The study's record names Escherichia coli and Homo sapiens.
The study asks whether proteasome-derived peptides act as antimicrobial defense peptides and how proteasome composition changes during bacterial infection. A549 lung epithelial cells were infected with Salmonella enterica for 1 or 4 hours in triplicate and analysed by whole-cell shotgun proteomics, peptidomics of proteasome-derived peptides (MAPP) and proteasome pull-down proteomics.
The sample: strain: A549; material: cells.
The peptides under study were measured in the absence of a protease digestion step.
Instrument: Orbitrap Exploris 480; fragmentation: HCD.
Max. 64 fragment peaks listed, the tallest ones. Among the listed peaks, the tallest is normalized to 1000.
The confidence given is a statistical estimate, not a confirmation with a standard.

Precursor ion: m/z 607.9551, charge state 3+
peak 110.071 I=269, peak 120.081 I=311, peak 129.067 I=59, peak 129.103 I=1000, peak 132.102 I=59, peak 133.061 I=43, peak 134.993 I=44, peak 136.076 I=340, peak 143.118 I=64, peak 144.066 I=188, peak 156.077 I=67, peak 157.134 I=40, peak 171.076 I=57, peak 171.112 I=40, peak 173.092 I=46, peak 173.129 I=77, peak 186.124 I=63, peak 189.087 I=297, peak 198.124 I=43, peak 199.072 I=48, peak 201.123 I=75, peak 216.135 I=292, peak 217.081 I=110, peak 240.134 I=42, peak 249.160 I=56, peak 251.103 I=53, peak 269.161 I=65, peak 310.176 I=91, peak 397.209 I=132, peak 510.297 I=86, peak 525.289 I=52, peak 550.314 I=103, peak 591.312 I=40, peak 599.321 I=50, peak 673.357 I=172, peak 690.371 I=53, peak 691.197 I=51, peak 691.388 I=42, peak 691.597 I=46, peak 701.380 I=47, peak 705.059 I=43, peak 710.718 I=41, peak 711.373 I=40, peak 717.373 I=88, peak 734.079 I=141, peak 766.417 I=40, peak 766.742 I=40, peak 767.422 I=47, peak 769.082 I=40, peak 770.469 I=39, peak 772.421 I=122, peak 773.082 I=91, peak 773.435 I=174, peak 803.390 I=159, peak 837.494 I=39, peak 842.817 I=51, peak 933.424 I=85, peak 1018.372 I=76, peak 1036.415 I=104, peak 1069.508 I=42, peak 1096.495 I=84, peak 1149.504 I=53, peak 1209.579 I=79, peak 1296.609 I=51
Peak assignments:
mz,ion
310.18,y2 +KY
397.21,y3 +S
510.30,y4 +I
673.36,y5 +Y
717.37,y12++
803.39,y14++ +GD
217.08,b2 +DT
1036.42,b10
1149.50,b11 +I
199.07,b2-H2O
189.09,a2
136.08,imm Y
Rank 1: DTGDTRESSSIYISKY
Posterior probability: 0.90
Mods: none; Chemical formula: C77H120N20O31; Bond coverage: 7 of 15; Protein: UDP-glucose 6-dehydrogenase (UGDH, O60701); Species: Homo sapiens; Neutral mass: 1820.843 Da; Residues whose order the peaks leave open: D1-T2, G3-D4, T5-S10, K15-Y16